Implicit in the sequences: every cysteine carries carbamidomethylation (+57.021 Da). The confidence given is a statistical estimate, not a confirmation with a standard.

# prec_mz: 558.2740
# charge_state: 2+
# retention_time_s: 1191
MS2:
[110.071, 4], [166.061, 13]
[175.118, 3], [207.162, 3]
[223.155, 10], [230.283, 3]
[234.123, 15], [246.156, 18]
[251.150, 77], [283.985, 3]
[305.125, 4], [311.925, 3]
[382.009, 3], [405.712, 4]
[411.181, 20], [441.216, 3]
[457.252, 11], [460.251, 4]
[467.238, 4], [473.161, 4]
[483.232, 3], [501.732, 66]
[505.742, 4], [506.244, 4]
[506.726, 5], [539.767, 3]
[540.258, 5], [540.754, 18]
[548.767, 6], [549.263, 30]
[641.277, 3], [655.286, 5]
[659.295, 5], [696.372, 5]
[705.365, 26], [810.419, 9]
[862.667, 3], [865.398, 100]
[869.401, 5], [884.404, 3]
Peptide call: LHCFTPQGR, probability 99%
PTMs: only the fixed ones
Molecular formula: C48H74N16O13S
Error: -0.7 ppm
Matched intensity: 68%
Bonds covered: 6 of 8
Order not shown by the fragments: F4-T5, P6-Q7
Fragment assignments: 110.071 is imm H; 175.118 is y1; 223.155 is a2; 251.150 is b2; 411.181 is b3; 457.252 is y4; 501.732 is y8^2; 549.263 is parent-H2O^2; 659.295 is b5; 705.365 is y6; 865.398 is y7; 884.404 is b7

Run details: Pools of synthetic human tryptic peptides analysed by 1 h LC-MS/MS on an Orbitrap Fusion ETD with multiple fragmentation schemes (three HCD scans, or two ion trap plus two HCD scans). The sample: run type: standard. Dissociation method: HCD. Sample: chemically synthesised peptides.